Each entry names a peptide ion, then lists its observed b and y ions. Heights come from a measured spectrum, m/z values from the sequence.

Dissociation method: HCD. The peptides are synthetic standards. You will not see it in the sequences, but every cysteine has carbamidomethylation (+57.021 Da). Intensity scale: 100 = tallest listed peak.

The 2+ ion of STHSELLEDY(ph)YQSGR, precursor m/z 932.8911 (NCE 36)
175.119 = 41 <y1>;
232.140 = 13 <y2>;
319.172 = 19 <y3>;
326.146 = 59 <b3>;
413.178 = 34 <b4>;
447.231 = 11 <y4>;
542.221 = 53 <b5>;
655.305 = 17 <b6>;
853.324 = 75 <y6>;
968.351 = 66 <y7>;
1097.394 = 85 <y8>;
1210.478 = 100 <y9>;
1323.562 = 72 <y10>;
1539.636 = 45 <y12>

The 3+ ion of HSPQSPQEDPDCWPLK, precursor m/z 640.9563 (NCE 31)
147.113 = 23 <y1>;
225.098 = 37 <b2>;
225.608 = 2 <b4^2>;
260.197 = 6 <y2>;
269.124 = 2 <b5^2>;
317.651 = 6 <b6^2>;
322.151 = 1 <b3>;
357.250 = 53 <y3>;
446.201 = 2 <b8^2>;
450.210 = 40 <b4>;
458.223 = 53 <y7^2>;
515.737 = 2 <y8^2>;
537.242 = 66 <b5>;
543.329 = 12 <y4>;
634.294 = 7 <b6>;
692.814 = 12 <y11^2>;
703.360 = 25 <y5>;
762.353 = 22 <b7>;
818.387 = 19 <y6>;
891.396 = 7 <b8>;
892.401 = 2 <y15^2>;
915.439 = 100 <y7>;
1006.422 = 16 <b9>;
1030.466 = 22 <y8>;
1159.509 = 19 <y9>

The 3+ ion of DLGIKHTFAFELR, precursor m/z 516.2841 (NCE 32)
175.119 = 22 <y1>;
229.118 = 50 <b2>;
282.661 = 6 <y4^2>;
286.140 = 19 <b3>;
288.203 = 50 <y2>;
332.692 = 6 <b6^2>;
383.216 = 17 <b7^2>;
399.224 = 8 <b4>;
417.246 = 22 <y3>;
456.751 = 8 <b8^2>;
492.269 = 6 <b9^2>;
510.767 = 31 <y8^2>;
564.314 = 58 <y4>;
565.803 = 14 <b10^2>;
574.814 = 25 <y9^2>;
631.356 = 6 <y10^2>;
635.351 = 94 <y5>;
659.867 = 100 <y11^2>;
664.378 = 6 <b6>;
716.409 = 3 <y12^2>;
765.425 = 8 <b7>;
782.420 = 39 <y6>;
883.467 = 33 <y7>;
1020.526 = 25 <y8>

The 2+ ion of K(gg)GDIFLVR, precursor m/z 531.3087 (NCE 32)
175.119 = 28 <y1>;
274.187 = 18 <y2>;
300.167 = 9 <b2>;
387.271 = 22 <y3>;
415.194 = 13 <b3>;
528.278 = 8 <b4>;
534.340 = 58 <y4>;
647.424 = 41 <y5>;
675.346 = 6 <b5>;
762.451 = 55 <y6>;
788.430 = 5 <b6>;
819.472 = 100 <y7>;
887.499 = 3 <b7>